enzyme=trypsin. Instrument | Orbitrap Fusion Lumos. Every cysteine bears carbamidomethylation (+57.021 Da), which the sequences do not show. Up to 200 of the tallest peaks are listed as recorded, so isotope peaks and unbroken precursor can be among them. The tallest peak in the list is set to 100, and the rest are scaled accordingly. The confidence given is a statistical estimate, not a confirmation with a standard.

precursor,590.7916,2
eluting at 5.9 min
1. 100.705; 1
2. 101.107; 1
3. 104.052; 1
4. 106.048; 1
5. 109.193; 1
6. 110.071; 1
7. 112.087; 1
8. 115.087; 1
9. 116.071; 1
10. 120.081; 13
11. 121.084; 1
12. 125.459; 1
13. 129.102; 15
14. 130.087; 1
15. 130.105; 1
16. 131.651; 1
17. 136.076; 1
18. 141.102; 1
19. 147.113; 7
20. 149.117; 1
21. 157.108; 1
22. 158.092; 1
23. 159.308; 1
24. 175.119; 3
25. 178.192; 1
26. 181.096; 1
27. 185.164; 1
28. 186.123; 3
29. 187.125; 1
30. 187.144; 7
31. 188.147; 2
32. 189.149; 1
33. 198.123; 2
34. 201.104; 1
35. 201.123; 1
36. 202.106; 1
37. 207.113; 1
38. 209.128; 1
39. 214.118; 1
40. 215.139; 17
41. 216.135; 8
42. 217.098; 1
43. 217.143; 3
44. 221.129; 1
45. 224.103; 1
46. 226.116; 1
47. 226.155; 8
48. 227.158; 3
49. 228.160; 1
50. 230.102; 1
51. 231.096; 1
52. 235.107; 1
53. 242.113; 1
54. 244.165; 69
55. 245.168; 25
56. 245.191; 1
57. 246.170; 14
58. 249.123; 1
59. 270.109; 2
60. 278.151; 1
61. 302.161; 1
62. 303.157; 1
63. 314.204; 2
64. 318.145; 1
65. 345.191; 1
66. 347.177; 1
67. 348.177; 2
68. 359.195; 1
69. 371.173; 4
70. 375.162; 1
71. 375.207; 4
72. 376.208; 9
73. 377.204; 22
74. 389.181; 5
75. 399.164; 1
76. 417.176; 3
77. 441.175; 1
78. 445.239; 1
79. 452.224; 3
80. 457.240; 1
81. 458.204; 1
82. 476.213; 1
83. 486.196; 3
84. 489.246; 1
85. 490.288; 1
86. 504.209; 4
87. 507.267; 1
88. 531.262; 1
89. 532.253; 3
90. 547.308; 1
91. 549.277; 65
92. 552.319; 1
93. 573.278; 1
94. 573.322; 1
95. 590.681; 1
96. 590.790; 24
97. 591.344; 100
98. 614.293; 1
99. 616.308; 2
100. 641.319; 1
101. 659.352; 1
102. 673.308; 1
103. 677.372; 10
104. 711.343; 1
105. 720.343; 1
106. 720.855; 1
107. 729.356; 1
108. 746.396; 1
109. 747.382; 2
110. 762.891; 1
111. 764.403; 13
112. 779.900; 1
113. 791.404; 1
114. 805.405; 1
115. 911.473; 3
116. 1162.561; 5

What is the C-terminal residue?
The residue is arginine (R).

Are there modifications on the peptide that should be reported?
Yes, cyclisation to pyroglutamate on the N-terminus.

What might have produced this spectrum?
[Gln->pyro-Glu]-QGTFSKPGGYR
Conf.: 99%

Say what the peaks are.
ion	m/z
imm. K	101.11
imm. R-NH3	112.09
imm. F	120.08
imm. F+i	121.08
imm. Y	136.08
y1-H2O	157.11
y1-NH3	158.09
y1	175.12
a3	242.11
b3	270.11
PGGY internal	375.16
a4	389.18
b4-H2O	399.16
b4	417.18
y4	452.22
a5	476.21
b5-H2O	486.20
b5	504.21
y5-NH3	532.25
y5	549.28
parent^2	590.79
b6-H2O	614.29
y6	677.37
b7-H2O	711.34
b7	729.36
y7-H2O	746.40
y7-NH3	747.38
y7	764.40
y8	911.47

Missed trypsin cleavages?
No missed sites.

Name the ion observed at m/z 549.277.
At m/z 549.277: y5, corresponding to the last 5 residues (PGGYR), charge 1+.

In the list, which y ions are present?
y1, y4, y5, y6, y7 and y8.

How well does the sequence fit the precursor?
That is an error of +1.2 ppm, since the calculated m/z is 590.7909.